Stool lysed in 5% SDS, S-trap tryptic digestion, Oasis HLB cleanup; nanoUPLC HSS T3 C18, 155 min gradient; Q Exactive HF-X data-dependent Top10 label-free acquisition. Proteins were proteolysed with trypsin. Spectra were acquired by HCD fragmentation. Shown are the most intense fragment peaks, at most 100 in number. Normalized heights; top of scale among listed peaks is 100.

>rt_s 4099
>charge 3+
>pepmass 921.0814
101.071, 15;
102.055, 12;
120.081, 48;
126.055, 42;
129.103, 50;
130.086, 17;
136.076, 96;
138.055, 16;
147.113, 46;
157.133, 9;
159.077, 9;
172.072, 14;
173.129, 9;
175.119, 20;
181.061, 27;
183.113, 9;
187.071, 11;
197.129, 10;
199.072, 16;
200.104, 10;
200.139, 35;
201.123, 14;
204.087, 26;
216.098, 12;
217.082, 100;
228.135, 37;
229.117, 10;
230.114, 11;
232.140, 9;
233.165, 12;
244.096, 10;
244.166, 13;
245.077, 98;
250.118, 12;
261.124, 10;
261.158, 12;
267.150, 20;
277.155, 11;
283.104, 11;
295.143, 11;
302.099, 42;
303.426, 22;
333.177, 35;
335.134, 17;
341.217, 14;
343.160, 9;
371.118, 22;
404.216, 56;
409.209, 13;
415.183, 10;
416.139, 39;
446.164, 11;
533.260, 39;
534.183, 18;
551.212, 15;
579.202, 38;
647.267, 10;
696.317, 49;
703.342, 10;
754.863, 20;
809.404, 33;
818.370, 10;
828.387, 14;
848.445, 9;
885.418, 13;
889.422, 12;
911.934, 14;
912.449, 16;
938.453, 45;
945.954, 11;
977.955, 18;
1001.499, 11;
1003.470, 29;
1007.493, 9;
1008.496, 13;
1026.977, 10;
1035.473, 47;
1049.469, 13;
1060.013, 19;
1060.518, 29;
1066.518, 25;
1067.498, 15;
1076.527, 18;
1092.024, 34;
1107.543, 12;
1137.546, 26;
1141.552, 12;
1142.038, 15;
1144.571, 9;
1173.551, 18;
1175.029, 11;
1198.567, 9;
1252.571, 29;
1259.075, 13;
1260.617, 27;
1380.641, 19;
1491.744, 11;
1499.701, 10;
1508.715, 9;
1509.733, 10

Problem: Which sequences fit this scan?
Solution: DEGNYLDDALM[+15.9949]KQDAQELYEAGEK (firm, 99%)

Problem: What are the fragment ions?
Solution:
147.113 y1
333.177 y3
404.216 y4
533.260 y5
696.317 y6
809.404 y7
938.453 y8
1066.518 y9
1137.546 y10
1252.571 y11
1380.641 y12
1508.715 y13
754.863 y13(2+)
828.387 y14(2+)
977.955 y17(2+)
1035.473 y18(2+)
1092.024 y19(2+)
1173.551 y20(2+)
1259.075 y22(2+)
245.077 b2
302.099 b3
416.139 b4
579.202 b5
129.103 y1-18
130.086 y1-17
1049.469 y9-17
911.934 y16-17(2+)
945.954 y17-64(2+)
1003.470 y18-64(2+)
1026.977 y18-17(2+)
1060.013 y19-64(2+)
1141.552 y20-64(2+)
217.082 a2
551.212 a5
159.077 internal EG-28
172.072 internal GN
187.071 internal EG
200.104 internal AQ
201.123 internal LD-28
229.117 internal LD
277.155 internal YL
335.134 internal GNY
415.183 internal LDDA
101.071 Imm-Q
102.055 Imm-E
136.076 Imm-Y
1060.518 y19-64(2+) M+1

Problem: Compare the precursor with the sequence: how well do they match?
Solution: The computed m/z is 921.0764; the error is therefore +5.5 ppm.